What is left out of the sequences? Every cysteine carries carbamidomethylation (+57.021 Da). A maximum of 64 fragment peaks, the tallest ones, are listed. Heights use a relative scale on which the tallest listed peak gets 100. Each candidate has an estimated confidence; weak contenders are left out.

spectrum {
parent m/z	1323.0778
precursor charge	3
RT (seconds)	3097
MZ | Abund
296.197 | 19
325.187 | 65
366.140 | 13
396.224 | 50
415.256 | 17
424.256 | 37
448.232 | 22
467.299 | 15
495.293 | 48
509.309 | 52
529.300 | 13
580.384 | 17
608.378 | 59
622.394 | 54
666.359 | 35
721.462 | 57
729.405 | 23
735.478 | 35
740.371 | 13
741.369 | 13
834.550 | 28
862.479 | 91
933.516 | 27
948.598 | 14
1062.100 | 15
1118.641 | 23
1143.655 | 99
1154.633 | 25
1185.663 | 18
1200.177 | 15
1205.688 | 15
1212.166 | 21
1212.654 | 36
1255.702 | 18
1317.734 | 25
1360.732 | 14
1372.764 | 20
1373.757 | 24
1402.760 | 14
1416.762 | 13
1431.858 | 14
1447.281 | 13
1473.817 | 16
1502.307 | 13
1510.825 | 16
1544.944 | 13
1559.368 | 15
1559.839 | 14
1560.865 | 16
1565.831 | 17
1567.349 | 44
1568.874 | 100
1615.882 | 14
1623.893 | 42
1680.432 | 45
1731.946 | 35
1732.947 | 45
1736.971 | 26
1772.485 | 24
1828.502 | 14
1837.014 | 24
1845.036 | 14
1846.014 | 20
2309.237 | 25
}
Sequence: VPVQALLLNQELLLN(deam)PTHQIYPVTQPLAPVHNPISV - 80%; else VPVQALLLNQELLLNPTHQ(deam)IYPVTQPLAPVHNPISV - 15%
These differ only in where the modification sits.
Source protein: Beta-casein (CSN2, P05814); Neutral mass: 3966.212 Da
Explained peaks for the leading candidate:
ion	m/z
b3	296.197
internal PVQ	325.187
internal PVQA	396.224
y4	415.256
b4	424.256
internal PVHN	448.232
a5	467.299
b5	495.293
internal PVQAL	509.309
y5	529.300
a6	580.384
b6	608.378
internal PVQALL	622.394
y6	666.359
b7	721.462
internal PTHQIY	740.371
b8	834.550
y8	862.479
y9	933.516
b9	948.598
b19(2+)	1062.100
b20(2+)	1118.641
y11	1143.655
y21(2+)	1154.633
b21(2+)	1200.177
b11	1205.688
y13	1372.764
y13 iso1	1373.757
b13	1431.858
b14	1544.944
y28(2+)	1567.349
y15	1568.874
y29(2+)	1623.893
y30(2+)	1680.432
y16	1731.946
y16 iso1	1732.947
y31(2+)	1736.971
y32(2+)	1772.485
y17	1845.036

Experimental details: Sample from Homo sapiens. Fragmentation technique: HCD.